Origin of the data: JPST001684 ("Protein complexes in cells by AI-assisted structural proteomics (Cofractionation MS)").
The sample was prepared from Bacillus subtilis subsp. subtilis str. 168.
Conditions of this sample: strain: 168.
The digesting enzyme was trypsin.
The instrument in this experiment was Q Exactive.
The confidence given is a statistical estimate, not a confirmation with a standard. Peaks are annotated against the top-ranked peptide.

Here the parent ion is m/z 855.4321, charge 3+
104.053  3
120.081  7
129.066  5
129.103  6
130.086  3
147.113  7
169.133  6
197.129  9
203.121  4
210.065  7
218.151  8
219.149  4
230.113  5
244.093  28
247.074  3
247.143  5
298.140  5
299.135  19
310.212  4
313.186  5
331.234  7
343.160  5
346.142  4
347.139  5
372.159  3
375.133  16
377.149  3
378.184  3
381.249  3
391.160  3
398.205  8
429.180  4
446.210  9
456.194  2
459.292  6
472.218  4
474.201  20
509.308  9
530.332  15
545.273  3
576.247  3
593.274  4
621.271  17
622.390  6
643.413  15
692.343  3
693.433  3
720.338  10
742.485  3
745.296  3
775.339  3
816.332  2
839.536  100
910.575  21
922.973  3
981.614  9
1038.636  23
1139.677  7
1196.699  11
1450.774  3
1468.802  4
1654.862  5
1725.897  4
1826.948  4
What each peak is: {"147.113": "y1+ +K", "218.151": "y2+ +A", "331.234": "y3+ +I", "459.292": "y4+ +Q", "530.332": "y5+ +A", "643.413": "y6+ +I", "742.485": "y7+ +V", "839.536": "y8+ +P", "910.575": "y9+ +A", "981.614": "y10+ +A", "1038.636": "y11+ +G", "1139.677": "y12+ +T", "1196.699": "y13+ +G", "1468.802": "y17+", "922.973": "y21++", "129.066": "b2+ +GA", "244.093": "b3+ +D", "375.133": "b4+ +M", "474.201": "b5+ +V", "621.271": "b6+ +F", "720.338": "b7+ +V", "129.103": "y1-H2O+", "130.086": "y1-NH3+", "1654.862": "y19-H2O+", "1725.897": "y20-H2O+", "1826.948": "y21-H2O+", "456.194": "b5-H2O+", "347.139": "a4+", "446.210": "a5+", "593.274": "a6+", "692.343": "a7+", "169.133": "int PV-CO", "197.129": "int PV", "219.149": "int VF-CO", "230.113": "int TAG", "247.074": "int DM", "247.143": "int VF", "310.212": "int PVI", "313.186": "int IAQ", "346.142": "int DMV", "377.149": "int TAGM(ox)", "378.184": "int MVF", "381.249": "int APVI", "509.308": "int PVIAQ", "622.390": "int PVIAQI", "104.053": "immonium M", "120.081": "immonium F"}
Likeliest peptide: GADMVFVTAGM(ox)GGGTGTGAAPVIAQIAK, 0.99
PTMs: oxidation on M11
Monoisotopic mass: 2563.2774 Da
Intensity explained: 85%
Bond coverage: 20 of 27
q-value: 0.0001
Residues the ladder does not order: G1-A2, T8-M11, G12-T15